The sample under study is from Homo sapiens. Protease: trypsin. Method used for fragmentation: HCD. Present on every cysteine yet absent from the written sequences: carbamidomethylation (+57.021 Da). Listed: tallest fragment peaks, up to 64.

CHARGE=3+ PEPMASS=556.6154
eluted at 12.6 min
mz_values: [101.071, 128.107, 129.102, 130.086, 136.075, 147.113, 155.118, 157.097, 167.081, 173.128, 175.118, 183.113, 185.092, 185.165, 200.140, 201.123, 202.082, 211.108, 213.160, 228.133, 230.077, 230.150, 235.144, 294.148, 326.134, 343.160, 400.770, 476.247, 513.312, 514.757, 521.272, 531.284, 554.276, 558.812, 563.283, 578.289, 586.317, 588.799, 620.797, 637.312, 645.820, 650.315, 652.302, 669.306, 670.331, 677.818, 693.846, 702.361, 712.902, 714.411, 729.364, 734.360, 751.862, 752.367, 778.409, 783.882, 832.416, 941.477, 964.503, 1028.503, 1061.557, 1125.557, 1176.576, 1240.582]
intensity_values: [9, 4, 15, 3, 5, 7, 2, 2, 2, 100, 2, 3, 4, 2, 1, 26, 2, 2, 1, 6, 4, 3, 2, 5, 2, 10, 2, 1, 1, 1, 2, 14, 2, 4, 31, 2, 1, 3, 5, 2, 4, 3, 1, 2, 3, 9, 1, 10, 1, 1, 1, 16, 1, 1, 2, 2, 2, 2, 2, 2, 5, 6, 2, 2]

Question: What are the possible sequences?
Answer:
- TVINDPSYKENIM[Oxidation]K [0.99]

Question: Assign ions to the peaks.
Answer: 129.102 y(1)-H2O, 130.086 y(1)-NH3, 136.075 Y immonium, 147.113 y(1), 157.097 PS-CO internal, 167.081 PS-H2O internal, 173.128 a(2), 183.113 b(2)-H2O, 185.092 PS internal, 185.165 VI-CO internal, 200.140 IN-CO internal, 201.123 b(2), 202.082 ND-CO internal, 213.160 VI internal, 228.133 IN internal, 230.077 ND internal, 230.150 y(2)-CH4SO, 294.148 y(2), 343.160 IND internal, 476.247 PSYK internal, 514.757 y(8)++, 521.272 y(4), 531.284 y(9)-CH4SO++, 554.276 y(9)-H2O++, 563.283 y(9)++, 586.317 y(5)-CH4SO, 588.799 y(10)-CH4SO++, 620.797 y(10)++, 645.820 y(11)-CH4SO++, 650.315 y(5), 669.306 y(11)-NH3++, 677.818 y(11)++, 702.361 y(12)-CH4SO++, 714.411 y(6)-CH4SO, 734.360 y(12)++, 752.367 b(13)-H2O++, 778.409 y(6), 941.477 y(7), 964.503 y(8)-CH4SO, 1028.503 y(8), 1061.557 y(9)-CH4SO, 1125.557 y(9), 1240.582 y(10)

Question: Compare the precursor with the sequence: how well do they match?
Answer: Against the calculated m/z of 556.6152, the error is +0.4 ppm.

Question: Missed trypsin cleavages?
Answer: Yes, 1: after K9.

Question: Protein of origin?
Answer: UDP-glucuronosyltransferase 2B10 (UGT2B10, P36537), residues 430 to 443.

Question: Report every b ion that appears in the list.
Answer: b2.